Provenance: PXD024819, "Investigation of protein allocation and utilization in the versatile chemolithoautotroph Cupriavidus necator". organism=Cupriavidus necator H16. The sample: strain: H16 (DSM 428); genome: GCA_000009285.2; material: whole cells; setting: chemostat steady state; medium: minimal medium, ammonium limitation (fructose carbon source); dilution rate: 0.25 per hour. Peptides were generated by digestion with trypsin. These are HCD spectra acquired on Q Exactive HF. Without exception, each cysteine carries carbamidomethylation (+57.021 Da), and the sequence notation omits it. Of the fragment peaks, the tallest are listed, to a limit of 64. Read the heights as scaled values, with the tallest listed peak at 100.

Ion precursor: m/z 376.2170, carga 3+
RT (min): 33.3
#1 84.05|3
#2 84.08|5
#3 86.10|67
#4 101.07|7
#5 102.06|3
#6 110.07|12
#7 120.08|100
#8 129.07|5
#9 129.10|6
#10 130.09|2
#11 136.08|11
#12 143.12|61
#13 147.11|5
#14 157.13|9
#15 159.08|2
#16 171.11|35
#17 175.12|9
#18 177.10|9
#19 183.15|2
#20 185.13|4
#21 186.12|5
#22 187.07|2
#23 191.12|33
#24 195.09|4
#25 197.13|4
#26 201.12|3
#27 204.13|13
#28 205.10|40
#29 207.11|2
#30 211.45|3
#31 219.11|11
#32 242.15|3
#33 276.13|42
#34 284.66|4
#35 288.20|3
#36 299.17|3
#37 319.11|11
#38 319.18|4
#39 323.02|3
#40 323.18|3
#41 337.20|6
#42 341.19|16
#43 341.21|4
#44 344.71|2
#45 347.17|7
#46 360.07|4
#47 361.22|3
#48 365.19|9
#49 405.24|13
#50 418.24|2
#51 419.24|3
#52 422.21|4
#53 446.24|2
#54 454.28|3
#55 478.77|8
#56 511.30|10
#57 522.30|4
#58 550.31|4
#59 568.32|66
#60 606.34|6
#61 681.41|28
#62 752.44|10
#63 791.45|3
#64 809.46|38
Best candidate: VAFGALGGLHGK, probability 0.99
Modifications: none; Precursor mass error: -0.3 ppm; Bond coverage: 10 of 11; Measured neutral mass: 1125.629 Da; Residues the ladder does not order: V1-A2
Interpreted peaks: y1 (147.11), y2 (204.13), y3 (341.19), y4 (454.28), y5 (511.30), y6 (568.32), y6(2+) (284.66), y7 (681.41), y7(2+) (341.21), y8 (752.44), y9 (809.46), y9(2+) (405.24), y10(2+) (478.77), b2 (171.11), b5 (446.24), y1-H2O (129.10), y1-NH3 (130.09), y2-H2O (186.12), y3-H2O (323.18), a2 (143.12), a5 (418.24), internal GA-CO (101.07), internal GA (129.07), internal AL-CO (157.13), internal FG-CO (177.10), internal AL (185.13), internal AF-CO (191.12), internal HG (195.09), internal FG (205.10), internal AF (219.11), internal GAL (242.15), internal AFG (276.13), internal GALG (299.17), internal AFGA (347.17), internal GGLH (365.19), immonium K-NH3 (84.08), immonium L/I (86.10), immonium H (110.07), immonium F (120.08)